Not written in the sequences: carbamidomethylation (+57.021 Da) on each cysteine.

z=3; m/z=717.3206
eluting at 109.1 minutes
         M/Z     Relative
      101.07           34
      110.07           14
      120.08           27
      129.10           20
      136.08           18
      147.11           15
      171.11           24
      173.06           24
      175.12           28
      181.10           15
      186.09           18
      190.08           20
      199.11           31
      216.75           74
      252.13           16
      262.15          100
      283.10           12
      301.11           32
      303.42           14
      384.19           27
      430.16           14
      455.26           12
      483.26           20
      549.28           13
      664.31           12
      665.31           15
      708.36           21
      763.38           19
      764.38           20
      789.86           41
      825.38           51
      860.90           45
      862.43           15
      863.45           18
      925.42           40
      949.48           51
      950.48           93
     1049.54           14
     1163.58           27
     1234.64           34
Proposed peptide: DGQEAAFASYDRFSVEDSR
Certainty: 0.90
PTMs: none
Molecular formula: C91H132N26O35
Error: +2.4 ppm
Backbone bonds with an ion: 7 of 18
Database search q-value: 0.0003
Species: Homo sapiens
Observed mass: 2148.940 Da
Order taken from the database: D1-G2, F7-D17
Marked peaks:
m/z 262.15: y(2)
m/z 825.38: y(14)++
m/z 860.90: y(15)++
m/z 789.86: y(13)++
m/z 925.42: y(16)++
m/z 101.07: Imm-Q
m/z 301.11: b(3)
m/z 175.12: y(1)
m/z 120.08: Imm-F
m/z 173.06: b(2)
m/z 136.08: Imm-Y
m/z 430.16: b(4)
m/z 283.10: b(3)-H2O

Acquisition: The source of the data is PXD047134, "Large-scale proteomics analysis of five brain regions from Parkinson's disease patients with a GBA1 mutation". The sample under study is from Homo sapiens. Sample details: material: brain tissue; clinical group: idiopathic Parkinson's disease. The digest was prepared with trypsin. Which instrument and fragmentation? Q Exactive HF and HCD.